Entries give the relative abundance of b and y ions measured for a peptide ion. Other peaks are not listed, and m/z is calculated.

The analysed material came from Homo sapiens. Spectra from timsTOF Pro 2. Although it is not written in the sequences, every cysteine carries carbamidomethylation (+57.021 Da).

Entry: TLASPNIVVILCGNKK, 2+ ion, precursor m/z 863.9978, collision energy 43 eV
286.176 -- 48 b3
389.251 -- 14 y3
446.272 -- 100 y4
606.303 -- 45 y5
697.388 -- 70 b7
719.387 -- 74 y6
931.539 -- 19 y8
1030.608 -- 36 y9
1143.692 -- 14 y10
1257.735 -- 17 y11
1354.787 -- 75 y12
1441.820 -- 61 y13

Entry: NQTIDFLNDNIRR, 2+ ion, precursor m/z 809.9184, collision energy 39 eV
344.156 -- 71 b3
457.241 -- 36 b4
558.347 -- 86 y4
572.267 -- 100 b5
673.374 -- 56 y5
1047.569 -- 69 y8

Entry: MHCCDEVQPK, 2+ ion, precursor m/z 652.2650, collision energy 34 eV
244.166 -- 100 y2
429.137 -- 32 b3
471.293 -- 16 y4
704.195 -- 15 b5
875.393 -- 40 y7
1035.423 -- 71 y8
1060.365 -- 15 b8

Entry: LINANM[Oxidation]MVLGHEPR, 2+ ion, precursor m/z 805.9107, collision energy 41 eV
272.172 -- 46 y2
341.218 -- 81 b3
401.214 -- 48 y3
412.255 -- 83 b4
538.273 -- 19 y4
595.295 -- 100 y5
673.334 -- 69 b6
708.379 -- 50 y6
804.374 -- 46 b7
807.447 -- 40 y7
1085.523 -- 90 y9
1199.566 -- 21 y10
1270.603 -- 21 y11
1339.650 -- 42 b12

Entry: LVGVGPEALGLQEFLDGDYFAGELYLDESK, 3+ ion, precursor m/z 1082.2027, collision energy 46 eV
478.214 -- 45 y4
652.366 -- 43 b7
1053.510 -- 41 y9
1410.763 -- 22 b14
1434.679 -- 100 y12
1523.847 -- 53 b15

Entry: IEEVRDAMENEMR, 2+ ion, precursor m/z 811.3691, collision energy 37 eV
243.134 -- 62 b2
306.159 -- 100 y2
471.245 -- 39 b4
549.245 -- 51 y4
742.373 -- 75 b6
1073.493 -- 39 b9
1316.579 -- 14 b11

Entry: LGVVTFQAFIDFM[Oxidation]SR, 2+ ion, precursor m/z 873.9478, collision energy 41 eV
270.181 -- 100 b3
369.250 -- 46 b4
409.186 -- 25 y3
470.297 -- 37 b5
556.255 -- 64 y4
617.366 -- 56 b6
671.282 -- 63 y5
745.424 -- 10 b7
784.366 -- 27 y6
816.461 -- 9 b8
931.434 -- 76 y7
963.530 -- 50 b9
1002.471 -- 71 y8
1076.614 -- 10 b10
1130.530 -- 51 y9
1191.641 -- 21 b11
1277.598 -- 34 y10
1378.646 -- 75 y11
1477.714 -- 20 y12
1576.783 -- 9 y13

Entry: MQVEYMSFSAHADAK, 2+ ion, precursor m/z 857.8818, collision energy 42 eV
218.150 -- 99 y2
260.106 -- 53 b2
359.175 -- 100 b3
541.273 -- 28 y5
846.410 -- 32 y8
933.442 -- 63 y9
1064.483 -- 58 y10
1227.546 -- 31 y11
1356.589 -- 31 y12

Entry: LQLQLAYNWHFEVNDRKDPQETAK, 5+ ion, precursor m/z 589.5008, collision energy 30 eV
242.150 -- 59 b2
448.240 -- 52 y4
673.352 -- 100 y6
772.388 -- 60 b12 2+
838.916 -- 26 y14 2+
907.445 -- 17 y15 2+
1057.506 -- 38 y17 2+
1072.575 -- 49 y9

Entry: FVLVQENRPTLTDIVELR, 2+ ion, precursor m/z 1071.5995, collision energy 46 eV
288.203 -- 100 y2
629.398 -- 71 y5
958.557 -- 32 y8
1513.801 -- 44 b13
1683.902 -- 43 y14